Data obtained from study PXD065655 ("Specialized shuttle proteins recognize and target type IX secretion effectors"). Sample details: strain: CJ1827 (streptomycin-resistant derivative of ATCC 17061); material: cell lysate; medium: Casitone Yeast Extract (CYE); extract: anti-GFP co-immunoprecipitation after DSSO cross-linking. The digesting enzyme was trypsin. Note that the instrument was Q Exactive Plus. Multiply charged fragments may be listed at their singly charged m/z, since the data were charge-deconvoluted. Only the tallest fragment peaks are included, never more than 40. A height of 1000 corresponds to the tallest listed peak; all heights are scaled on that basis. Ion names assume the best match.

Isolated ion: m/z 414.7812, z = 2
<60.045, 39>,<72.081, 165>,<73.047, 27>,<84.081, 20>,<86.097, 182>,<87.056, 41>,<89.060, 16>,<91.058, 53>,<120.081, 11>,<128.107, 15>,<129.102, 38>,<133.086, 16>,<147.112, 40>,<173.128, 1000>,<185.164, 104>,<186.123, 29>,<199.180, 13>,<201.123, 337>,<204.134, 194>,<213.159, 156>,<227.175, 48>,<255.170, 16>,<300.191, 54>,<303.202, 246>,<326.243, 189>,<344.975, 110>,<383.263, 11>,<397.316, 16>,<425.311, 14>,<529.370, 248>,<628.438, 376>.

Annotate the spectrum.
* 147.112 = y1 +K
* 204.134 = y2 +G
* 303.202 = y3 +V
* 529.370 = y5 +LL
* 628.438 = y6 +V
* 201.123 = b2 +SL
* 300.191 = b3 +V
* 129.102 = y1-H2O
* 186.123 = y2-H2O
* 60.045 = a1
* 173.128 = a2
* 185.164 = int. LV-CO
* 199.180 = int. LL-CO
* 213.159 = int. LV
* 227.175 = int. LL
* 326.243 = int. LVL
* 383.263 = int. LLVG
* 425.311 = int. VLLV
* 72.081 = immonium V
* 84.081 = immonium K-NH3
* 86.097 = immonium L/I

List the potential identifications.
SLVLLVGK
Assignment confidence: 99%

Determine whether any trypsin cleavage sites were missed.
Missed cleavages: none.

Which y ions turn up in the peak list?
y1, y2, y3, y5 and y6.